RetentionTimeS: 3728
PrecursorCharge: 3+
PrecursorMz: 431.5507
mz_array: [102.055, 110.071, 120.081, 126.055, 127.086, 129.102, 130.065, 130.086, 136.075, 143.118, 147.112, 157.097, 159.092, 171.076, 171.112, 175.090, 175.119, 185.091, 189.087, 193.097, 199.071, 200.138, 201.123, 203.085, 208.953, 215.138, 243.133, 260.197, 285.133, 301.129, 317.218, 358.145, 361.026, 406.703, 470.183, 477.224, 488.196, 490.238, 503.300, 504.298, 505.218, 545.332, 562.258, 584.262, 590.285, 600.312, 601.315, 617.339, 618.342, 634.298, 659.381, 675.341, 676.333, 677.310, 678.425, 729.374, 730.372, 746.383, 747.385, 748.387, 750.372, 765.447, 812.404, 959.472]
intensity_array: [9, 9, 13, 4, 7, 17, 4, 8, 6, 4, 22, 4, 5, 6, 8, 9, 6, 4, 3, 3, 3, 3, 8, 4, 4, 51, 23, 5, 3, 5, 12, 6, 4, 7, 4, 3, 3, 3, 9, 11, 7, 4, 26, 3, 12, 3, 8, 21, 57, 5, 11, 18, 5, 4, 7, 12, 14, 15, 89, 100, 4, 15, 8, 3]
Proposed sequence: IGYFHIGESNR, probability 0.99
PTMs: none | Molecular formula: C58H85N17O17 | Theoretical neutral mass: 1291.6309 Da | Share of listed intensity explained: 17% | Observed mass: 1291.630 Da | Stretches of unproven order: G7-N10
Annotated peaks: 102.055 (imm E) | 110.071 (imm H) | 120.081 (imm F) | 136.075 (imm Y) | 143.118 (a2) | 171.112 (b2) | 175.119 (y1) | 406.703 (y7(2+)) | 562.258 (y5) | 590.285 (y10(2+)) | 675.341 (y6) | 812.404 (y7) | 959.472 (y8)
Likely interfering peptide: IENWGLK [z=2] - 147.112 (y1) | 243.133 (b2) | 260.197 (y2) | 317.218 (y3) | 503.300 (y4) | 617.339 (y5) | 746.383 (y6)

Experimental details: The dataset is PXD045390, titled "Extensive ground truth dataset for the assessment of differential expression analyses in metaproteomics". Protein digestion was performed with trypsin. Run on Orbitrap Exploris 480, fragmented with HCD.